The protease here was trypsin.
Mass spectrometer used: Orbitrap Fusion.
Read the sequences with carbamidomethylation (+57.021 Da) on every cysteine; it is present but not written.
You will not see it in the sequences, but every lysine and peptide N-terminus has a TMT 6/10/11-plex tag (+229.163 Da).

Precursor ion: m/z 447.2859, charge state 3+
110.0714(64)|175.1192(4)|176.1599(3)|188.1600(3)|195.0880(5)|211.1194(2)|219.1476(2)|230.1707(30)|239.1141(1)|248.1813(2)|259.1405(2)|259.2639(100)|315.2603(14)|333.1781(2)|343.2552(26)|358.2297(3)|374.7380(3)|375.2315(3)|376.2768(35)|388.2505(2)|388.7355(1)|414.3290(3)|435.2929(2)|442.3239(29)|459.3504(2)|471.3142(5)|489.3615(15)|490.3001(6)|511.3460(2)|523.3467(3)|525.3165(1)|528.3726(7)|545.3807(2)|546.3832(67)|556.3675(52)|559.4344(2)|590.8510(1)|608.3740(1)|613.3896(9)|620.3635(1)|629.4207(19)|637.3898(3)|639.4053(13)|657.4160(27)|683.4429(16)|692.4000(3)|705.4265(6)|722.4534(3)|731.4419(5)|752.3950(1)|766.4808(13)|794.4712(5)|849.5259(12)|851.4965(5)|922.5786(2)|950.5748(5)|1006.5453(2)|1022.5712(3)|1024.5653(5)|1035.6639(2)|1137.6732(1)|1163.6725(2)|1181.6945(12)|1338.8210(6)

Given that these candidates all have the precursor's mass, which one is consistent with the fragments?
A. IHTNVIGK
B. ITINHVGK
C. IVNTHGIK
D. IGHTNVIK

The answer is C. Matched fragment ions of the b and y series: 4 for A, 2 for B, 10 for C and 4 for D.

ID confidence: firm, 99%
Labelled peaks:
546.3832: y3
110.0714: immonium H
556.3675: b3
376.2768: y1
230.1707: tag ion
442.3239: b2
657.4160: b4
343.2552: b1
629.4207: a4
683.4429: y4
489.3615: y2
315.2603: a1
639.4053: b4-H2O
766.4808: y5-H2O
528.3726: a3
490.3001: y7-H2O^2
851.4965: b6
794.4712: b5
195.0880: internal HG
414.3290: a2
211.1194: internal TH-CO
239.1141: internal TH
388.7355: b5-H2O^2
Probably co-isolated: AGIHPNFK (3+), giving b2 358.2297, b3 471.3142, y2 523.3467, b4 608.3740, y3 637.3898, b5 705.4265